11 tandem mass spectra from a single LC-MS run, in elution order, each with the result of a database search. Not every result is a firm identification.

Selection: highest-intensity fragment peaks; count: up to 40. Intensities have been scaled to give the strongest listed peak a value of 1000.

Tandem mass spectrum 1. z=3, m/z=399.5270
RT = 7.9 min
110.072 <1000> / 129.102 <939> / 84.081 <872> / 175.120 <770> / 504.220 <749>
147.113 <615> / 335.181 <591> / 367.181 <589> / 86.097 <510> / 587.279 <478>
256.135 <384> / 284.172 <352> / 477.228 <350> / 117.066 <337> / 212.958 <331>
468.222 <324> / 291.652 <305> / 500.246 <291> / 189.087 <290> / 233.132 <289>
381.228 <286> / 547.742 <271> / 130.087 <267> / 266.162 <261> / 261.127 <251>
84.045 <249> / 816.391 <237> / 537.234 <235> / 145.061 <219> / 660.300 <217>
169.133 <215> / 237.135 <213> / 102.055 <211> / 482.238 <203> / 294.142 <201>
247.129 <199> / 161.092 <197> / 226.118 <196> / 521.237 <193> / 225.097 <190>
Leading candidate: GSVHSAASSEHK
How sure: secure
Chemical formula: C48H77N17O19
Bond coverage: 8 of 11
Neutral mass: 1195.559 Da
Peak annotations: y1+ +K at 147.113, y2+ +H at 284.172, y4+ +SE at 500.246, y5+ +S at 587.279, y5++ at 294.142, y8+ +SAA at 816.391, y9++ +H at 477.228, b2+ +GS at 145.061, b5+ +VHS at 468.222, y1-H2O+ at 129.102, y1-NH3+ at 130.087, y2-H2O+ at 266.162, y4-H2O+ at 482.238, b3-H2O+ at 226.118, b6-H2O++ at 261.127, a2+ at 117.066, immonium E-H2O at 84.045, immonium K-NH3 at 84.081, immonium E at 102.055, immonium H at 110.072

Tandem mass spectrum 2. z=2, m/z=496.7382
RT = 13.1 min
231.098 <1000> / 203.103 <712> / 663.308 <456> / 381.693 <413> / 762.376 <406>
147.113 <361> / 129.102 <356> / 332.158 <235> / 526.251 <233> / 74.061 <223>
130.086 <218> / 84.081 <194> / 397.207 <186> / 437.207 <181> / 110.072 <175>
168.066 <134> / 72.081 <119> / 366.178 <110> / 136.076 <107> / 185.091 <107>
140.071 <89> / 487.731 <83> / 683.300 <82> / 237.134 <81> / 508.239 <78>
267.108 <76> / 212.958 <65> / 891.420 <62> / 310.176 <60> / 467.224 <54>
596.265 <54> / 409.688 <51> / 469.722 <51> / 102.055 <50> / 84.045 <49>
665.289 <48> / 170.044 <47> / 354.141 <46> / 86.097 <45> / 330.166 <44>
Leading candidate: TEVHESYK
How sure: secure
Chemical formula: C43H65N11O16
Bond coverage: 7 of 7
Neutral mass: 991.462 Da
Peak annotations: y1+ +K at 147.113, y2+ +Y at 310.176, y3+ +S at 397.207, y4+ +E at 526.251, y5+ +H at 663.308, y5++ at 332.158, y6+ +V at 762.376, y6++ at 381.693, y7+ +E at 891.420, b2+ +TE at 231.098, b3+ +V at 330.166, b4+ +H at 467.224, b5+ +E at 596.265, b6+ +S at 683.300, y1-H2O+ at 129.102, y1-NH3+ at 130.086, y4-H2O+ at 508.239, y7-H2O++ at 437.207, b6-H2O+ at 665.289, a1+ at 74.061, a2+ at 203.103, p-H2O++ at 487.731, VH internal at 237.134, HE internal at 267.108, HES internal at 354.141, EVH internal at 366.178, immonium V at 72.081, immonium E-H2O at 84.045, immonium K-NH3 at 84.081, immonium E at 102.055, immonium H at 110.072, immonium Y at 136.076

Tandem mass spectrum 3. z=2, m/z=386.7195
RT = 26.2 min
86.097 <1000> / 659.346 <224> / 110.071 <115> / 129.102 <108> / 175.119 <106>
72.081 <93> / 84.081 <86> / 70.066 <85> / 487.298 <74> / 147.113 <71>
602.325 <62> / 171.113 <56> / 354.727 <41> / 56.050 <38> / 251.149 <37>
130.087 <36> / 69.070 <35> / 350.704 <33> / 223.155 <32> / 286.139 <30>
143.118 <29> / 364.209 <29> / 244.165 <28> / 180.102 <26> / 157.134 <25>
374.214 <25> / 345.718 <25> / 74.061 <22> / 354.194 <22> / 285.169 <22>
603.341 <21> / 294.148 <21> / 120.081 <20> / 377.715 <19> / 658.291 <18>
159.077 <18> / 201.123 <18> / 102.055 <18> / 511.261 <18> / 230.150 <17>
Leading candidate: IGDLQAR
How sure: secure
Chemical formula: C32H57N11O11
Bond coverage: 5 of 6
Neutral mass: 771.424 Da
Peak annotations: y1+ +R at 175.119, y3+ +QA at 374.214, y4+ +L at 487.298, y5+ +D at 602.325, y6+ +G at 659.346, b2+ +IG at 171.113, b3+ +D at 286.139, a2+ at 143.118, p-H2O++ at 377.715, immonium L/I at 86.097

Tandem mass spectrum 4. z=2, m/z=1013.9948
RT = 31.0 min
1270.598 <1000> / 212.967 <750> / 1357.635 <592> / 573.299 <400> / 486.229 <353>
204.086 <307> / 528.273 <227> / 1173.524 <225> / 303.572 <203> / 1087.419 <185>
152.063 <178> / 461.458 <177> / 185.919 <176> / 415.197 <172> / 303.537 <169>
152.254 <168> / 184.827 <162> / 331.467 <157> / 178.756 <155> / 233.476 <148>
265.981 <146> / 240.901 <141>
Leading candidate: AASGGAALASPGPGSGSGTPAGSGGK
How sure: uncertain
Neutral mass: 2025.975 Da
Peak annotations: y7+ at 573.299, y16+ at 1270.598, y17+ +S at 1357.635, b6+ at 415.197, b7+ +A at 486.229

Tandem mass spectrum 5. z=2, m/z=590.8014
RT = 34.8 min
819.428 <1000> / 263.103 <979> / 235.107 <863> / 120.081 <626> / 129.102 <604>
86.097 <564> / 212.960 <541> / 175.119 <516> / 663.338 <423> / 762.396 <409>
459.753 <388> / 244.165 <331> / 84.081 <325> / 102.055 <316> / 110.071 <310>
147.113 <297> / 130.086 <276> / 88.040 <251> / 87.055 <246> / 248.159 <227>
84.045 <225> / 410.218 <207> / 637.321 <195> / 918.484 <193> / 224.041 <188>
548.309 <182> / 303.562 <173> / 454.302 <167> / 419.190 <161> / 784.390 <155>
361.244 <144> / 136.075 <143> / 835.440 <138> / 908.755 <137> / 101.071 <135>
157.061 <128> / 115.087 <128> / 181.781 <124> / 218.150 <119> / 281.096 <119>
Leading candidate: DFVGVDSTGKR
How sure: secure
Chemical formula: C50H81N15O18
Bond coverage: 6 of 10
Neutral mass: 1179.588 Da
Peak annotations: y1+ +R at 175.119, y5+ at 548.309, y6+ +D at 663.338, y7+ +V at 762.396, y8+ +G at 819.428, y8++ at 410.218, y9+ +V at 918.484, y9++ at 459.753, b2+ +DF at 263.103, b4+ +VG at 419.190, a1+ at 88.040, a2+ at 235.107, immonium K-NH3 at 84.081, immonium F at 120.081

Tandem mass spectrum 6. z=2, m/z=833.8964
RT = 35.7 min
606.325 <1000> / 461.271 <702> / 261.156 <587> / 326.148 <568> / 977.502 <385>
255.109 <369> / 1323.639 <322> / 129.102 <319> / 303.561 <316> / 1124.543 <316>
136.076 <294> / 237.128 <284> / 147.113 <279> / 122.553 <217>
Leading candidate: GNTAAQM(ox)C(pam)QTLSLNK
How sure: probable
Chemical formula: C66H115N21O25S2
Bond coverage: 6 of 14
Neutral mass: 1665.778 Da
Peak annotations: y1+ +K at 147.113, y2+ +N at 261.156, y4+ +SL at 461.271, y8+ at 977.502, y9+ +M(ox) at 1124.543, y11+ +AQ at 1323.639, y1-H2O+ at 129.102, b3-H2O+ at 255.109, b4-H2O+ at 326.148

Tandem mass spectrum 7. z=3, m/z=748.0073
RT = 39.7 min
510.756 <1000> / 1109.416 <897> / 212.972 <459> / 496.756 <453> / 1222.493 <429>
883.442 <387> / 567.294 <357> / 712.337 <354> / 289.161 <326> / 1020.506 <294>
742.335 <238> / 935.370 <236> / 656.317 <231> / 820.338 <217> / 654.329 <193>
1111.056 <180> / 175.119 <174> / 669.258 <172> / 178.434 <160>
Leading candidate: LC(pam)RPDQVHIC(pam)DGSEEENR
How sure: probable
Chemical formula: C89H144N30O34S2
Bond coverage: 8 of 17
Neutral mass: 2241.000 Da
Peak annotations: y1+ +R at 175.119, y2+ +N at 289.161, y7+ at 820.338, y8+ +D at 935.370, y9+ +C(pam) at 1109.416, y10+ +I at 1222.493, b5+ at 656.317, b7+ +QV at 883.442, b8+ +H at 1020.506, b8++ at 510.756, b9++ +I at 567.294, b10++ +C(pam) at 654.329, p-NH3+++ at 742.335

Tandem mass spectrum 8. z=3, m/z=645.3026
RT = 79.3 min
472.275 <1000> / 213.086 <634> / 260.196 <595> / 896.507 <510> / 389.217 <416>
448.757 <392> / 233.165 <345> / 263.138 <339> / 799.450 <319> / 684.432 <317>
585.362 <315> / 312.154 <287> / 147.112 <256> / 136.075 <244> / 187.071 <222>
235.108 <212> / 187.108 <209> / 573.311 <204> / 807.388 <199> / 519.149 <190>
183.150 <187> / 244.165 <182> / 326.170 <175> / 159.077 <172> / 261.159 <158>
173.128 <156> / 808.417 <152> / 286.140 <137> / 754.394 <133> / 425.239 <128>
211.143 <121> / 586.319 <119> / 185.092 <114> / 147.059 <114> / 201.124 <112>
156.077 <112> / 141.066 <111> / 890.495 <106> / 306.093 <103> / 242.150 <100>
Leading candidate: FLQMC(pam)NDDPDVLPDLK
How sure: probable
Chemical formula: C84H132N20O28S2
Bond coverage: 9 of 15
Neutral mass: 1932.886 Da
Peak annotations: y1+ +K at 147.112, y2+ +L at 260.196, y4+ +PD at 472.275, y5+ +L at 585.362, y6+ +V at 684.432, y7+ +D at 799.450, y8+ +P at 896.507, y8++ at 448.757, b2+ +FL at 261.159, b3+ +Q at 389.217, a2+ at 233.165, LP-CO internal at 183.150, DP-CO internal at 185.092, LP internal at 211.143, DP internal at 213.086, LQ internal at 242.150, MC(pam) internal at 306.093, PDV internal at 312.154, LPD internal at 326.170, PDVL internal at 425.239, C(pam)NDD internal at 519.149

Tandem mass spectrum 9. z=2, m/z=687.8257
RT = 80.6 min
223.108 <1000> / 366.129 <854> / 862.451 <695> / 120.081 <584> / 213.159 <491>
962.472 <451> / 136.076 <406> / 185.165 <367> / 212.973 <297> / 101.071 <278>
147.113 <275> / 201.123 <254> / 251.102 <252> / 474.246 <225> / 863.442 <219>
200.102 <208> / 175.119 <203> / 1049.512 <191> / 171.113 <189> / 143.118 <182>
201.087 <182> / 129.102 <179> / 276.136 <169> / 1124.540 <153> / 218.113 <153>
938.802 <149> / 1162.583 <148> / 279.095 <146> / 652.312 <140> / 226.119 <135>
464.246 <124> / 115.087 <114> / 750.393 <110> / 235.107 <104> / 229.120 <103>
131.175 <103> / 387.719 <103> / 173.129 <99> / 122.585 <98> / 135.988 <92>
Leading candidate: SYDFPIGMSMVK
How sure: secure
Chemical formula: C62H95N13O18S2
Bond coverage: 5 of 11
Neutral mass: 1373.637 Da
Peak annotations: y1+ +K at 147.113, y6+ at 652.312, y8+ +PI at 862.451, y10+ +DF at 1124.540, b2+ +SY at 251.102, b3+ +D at 366.129, y1-H2O+ at 129.102, a2+ at 223.108, IG-CO internal at 143.118, IG internal at 171.113, YD internal at 279.095, immonium F at 120.081, immonium Y at 136.076
Likely co-fragmented peptide: VLLSPDYLPAMR, charge 2, m/z 687.88; its peaks: y1+ at 175.119, b2+ at 213.159, y4+ at 474.246, y6+ at 750.393, y8+ at 962.472, y9+ at 1049.512, y10+ at 1162.583

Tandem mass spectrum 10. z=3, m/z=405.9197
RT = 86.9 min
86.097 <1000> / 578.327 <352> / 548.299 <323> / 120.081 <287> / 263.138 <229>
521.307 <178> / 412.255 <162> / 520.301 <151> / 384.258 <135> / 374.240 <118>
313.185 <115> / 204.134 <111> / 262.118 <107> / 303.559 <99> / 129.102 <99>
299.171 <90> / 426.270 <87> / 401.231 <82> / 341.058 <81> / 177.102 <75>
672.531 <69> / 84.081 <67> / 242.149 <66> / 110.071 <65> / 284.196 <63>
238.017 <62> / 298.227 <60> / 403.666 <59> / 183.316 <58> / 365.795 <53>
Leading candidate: VALAGILGFGLGK
How sure: secure
Chemical formula: C58H98N14O14
Bond coverage: 6 of 12
Neutral mass: 1214.737 Da
Peak annotations: y2+ +GK at 204.134, y4+ +GL at 374.240, y5+ +F at 521.307, y6+ +G at 578.327, b3+ +VAL at 284.196, b5+ +AG at 412.255, y1-H2O+ at 129.102, a5+ at 384.258, LAG internal at 242.149, GFG internal at 262.118, ALAG internal at 313.185, immonium K-NH3 at 84.081, immonium L/I at 86.097, immonium F at 120.081

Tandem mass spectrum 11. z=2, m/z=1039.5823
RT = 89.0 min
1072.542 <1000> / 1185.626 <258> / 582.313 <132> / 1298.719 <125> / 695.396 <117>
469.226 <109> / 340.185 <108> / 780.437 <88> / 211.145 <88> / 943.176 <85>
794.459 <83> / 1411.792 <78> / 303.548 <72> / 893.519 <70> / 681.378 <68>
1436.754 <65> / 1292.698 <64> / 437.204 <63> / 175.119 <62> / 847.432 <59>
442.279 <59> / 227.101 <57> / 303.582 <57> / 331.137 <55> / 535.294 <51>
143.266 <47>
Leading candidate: VVPELELLLPQPFADEIR
How sure: probable
Chemical formula: C97H156N22O28
Bond coverage: 6 of 17
Neutral mass: 2077.150 Da
Peak annotations: y1+ +R at 175.119, y7+ at 847.432, y9+ +PQ at 1072.542, y10+ +L at 1185.626, y11+ +L at 1298.719, y12+ +L at 1411.792, LP internal at 211.145, PE internal at 227.101, PEL internal at 340.185, PELE internal at 469.226, PELEL internal at 582.313, PELELL internal at 695.396

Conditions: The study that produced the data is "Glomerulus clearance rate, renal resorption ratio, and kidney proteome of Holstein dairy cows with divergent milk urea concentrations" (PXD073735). The sample material stems from Bos taurus. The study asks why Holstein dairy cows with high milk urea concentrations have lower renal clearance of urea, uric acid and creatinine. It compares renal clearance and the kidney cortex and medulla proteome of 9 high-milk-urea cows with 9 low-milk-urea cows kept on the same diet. Sample conditions: strain: German Holstein; material: kidney cortex and medulla; medium: total mixed ration, 15% crude protein. The proteins underwent trypsin digestion. Run on Q Exactive HF.